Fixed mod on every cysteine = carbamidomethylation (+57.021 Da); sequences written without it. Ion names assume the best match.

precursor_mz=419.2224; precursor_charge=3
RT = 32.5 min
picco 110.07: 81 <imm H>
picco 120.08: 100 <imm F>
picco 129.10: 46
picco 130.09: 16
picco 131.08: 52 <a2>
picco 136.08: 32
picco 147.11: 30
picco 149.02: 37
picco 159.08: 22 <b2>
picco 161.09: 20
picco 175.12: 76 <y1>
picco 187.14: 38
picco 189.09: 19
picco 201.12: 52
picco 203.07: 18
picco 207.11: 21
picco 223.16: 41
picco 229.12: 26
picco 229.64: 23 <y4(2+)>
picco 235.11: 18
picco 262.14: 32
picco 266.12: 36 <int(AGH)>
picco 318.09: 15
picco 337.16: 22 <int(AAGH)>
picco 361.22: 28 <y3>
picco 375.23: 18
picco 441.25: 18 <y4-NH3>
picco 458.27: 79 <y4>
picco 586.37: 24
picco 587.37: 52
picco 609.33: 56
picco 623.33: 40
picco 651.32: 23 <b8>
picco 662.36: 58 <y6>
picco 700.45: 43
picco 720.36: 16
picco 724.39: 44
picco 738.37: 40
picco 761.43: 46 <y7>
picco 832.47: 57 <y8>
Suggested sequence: SAAGHAVGFPSVR
Conf.: 99%
Modified residues: none
Precursor error: -1.2 ppm
Share of listed intensity explained: 48%
Order not shown by the fragments: S1-A2, A3-H5, S11-V12

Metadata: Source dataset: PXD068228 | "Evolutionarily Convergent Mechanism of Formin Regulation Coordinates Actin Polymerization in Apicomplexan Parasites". This sample is of Toxoplasma gondii ME49 origin. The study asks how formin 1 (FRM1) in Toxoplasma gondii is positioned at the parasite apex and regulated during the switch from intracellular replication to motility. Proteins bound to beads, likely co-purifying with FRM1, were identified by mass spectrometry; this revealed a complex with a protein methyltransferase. Recorded for this sample: strain: ME49; extract: in-gel tryptic digest. Peptides were generated by digestion with trypsin. For these measurements the instrument was Orbitrap Eclipse.